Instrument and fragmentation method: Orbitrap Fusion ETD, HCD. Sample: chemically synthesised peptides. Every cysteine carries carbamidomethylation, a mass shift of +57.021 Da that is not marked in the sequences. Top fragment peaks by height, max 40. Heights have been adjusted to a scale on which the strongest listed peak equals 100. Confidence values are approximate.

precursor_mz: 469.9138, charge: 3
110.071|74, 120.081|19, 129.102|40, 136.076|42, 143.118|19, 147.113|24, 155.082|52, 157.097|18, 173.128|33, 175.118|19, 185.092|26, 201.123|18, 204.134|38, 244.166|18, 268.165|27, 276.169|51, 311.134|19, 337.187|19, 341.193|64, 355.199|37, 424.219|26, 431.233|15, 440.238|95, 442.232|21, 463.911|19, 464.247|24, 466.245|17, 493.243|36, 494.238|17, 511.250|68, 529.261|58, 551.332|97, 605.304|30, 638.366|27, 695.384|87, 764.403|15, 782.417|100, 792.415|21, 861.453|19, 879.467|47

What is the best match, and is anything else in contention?
PGLSSSPSGSPLHGK - 0.99

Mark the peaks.
- 147.11: y1 +K
- 204.13: y2 +G
- 341.19: y3 +H
- 551.33: y5 +PL
- 276.17: y5^2
- 638.37: y6 +S
- 695.38: y7 +G
- 782.42: y8 +S
- 879.47: y9 +P
- 440.24: y9^2
- 155.08: b2 +PG
- 268.17: b3 +L
- 355.20: b4 +S
- 442.23: b5 +S
- 529.26: b6 +S
- 129.10: y1-H2O
- 764.40: y8-H2O
- 861.45: y9-H2O
- 431.23: y9-H2O^2
- 337.19: b4-H2O
- 424.22: b5-H2O
- 511.25: b6-H2O
- 463.91: precursor-H2O^3
- 157.10: internal SP-CO
- 173.13: internal LS-CO
- 185.09: internal SP
- 201.12: internal LS
- 110.07: Imm-H
- 464.25: precursor-H2O^3 isotope

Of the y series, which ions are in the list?
y1, y2, y3, y5, y6, y7, y8 and y9.